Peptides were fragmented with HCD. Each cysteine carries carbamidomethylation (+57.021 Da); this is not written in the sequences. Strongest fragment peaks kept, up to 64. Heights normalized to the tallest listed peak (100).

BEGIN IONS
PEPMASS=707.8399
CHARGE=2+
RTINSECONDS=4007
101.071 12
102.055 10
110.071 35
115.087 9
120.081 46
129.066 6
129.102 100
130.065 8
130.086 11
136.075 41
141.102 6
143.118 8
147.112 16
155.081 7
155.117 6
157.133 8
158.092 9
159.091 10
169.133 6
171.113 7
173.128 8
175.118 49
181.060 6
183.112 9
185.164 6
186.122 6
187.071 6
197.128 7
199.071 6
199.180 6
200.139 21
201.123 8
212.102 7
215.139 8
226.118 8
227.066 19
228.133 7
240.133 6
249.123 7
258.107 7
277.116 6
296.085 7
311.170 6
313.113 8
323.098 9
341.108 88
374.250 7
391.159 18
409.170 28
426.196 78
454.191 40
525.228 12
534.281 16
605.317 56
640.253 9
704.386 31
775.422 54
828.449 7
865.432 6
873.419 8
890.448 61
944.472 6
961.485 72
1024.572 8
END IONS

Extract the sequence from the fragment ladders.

Precursor at m/z 707.8399 and 2+, hence neutral mass 1413.665 Da.

Series: y; read from: C-terminus; start: water plus a proton (19.018):
y1 175.118: +156.100 = R
y3 374.250: +199.132 = tentatively A + K, order unknown
y4 534.281: +160.031 = C(+57.02)
y5 605.317: +71.036 = A
y6 704.386: +99.069 = V
y7 775.422: +71.036 = A
y8 890.448: +115.026 = D
y9 961.485: +71.037 = A
From the last y ion to the intact peptide (MH+): 453.19 = residues not identified by this step

Stepping through the b ions from the N-terminus, beginning from a proton (1.007):
b ion 227.066: +226.059 = residues not identified by this step
b ion 341.108: +114.042 = N
b ion 454.191: +113.083 = L/I
b ion 525.228: +71.037 = A
b ion 640.253: +115.025 = D

Reading, N- to C-terminus: [226.059 Da]NLADAVAC[199.132 Da]R (unresolved stretches are given as masses). L = Leu or Ile.

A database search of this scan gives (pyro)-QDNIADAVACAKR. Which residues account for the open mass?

226.059: (pyro)-QD, 226.059 by calculation
199.132: AK, 199.132 by calculation
The peptide's calculated mass is 1413.667 Da.

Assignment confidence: 0.99
Ion assignments: b3 (341.108), a4 (426.196), y9 (961.485), y8 (890.448), y5 (605.317), y7 (775.422), y1 (175.118), b4 (454.191), y6 (704.386), internal AK (200.139), b2 (227.066), y4 (534.281), b5 (525.228), imm Q (101.071), b3-H2O (323.098), y1-NH3 (158.092), b6 (640.253), y8-NH3 (873.419), internal AV-CO (143.118), a3 (313.113), internal ADA (258.107), internal NI (228.133), y3 (374.250), internal AV (171.113), a2 (199.071), internal AD (187.071)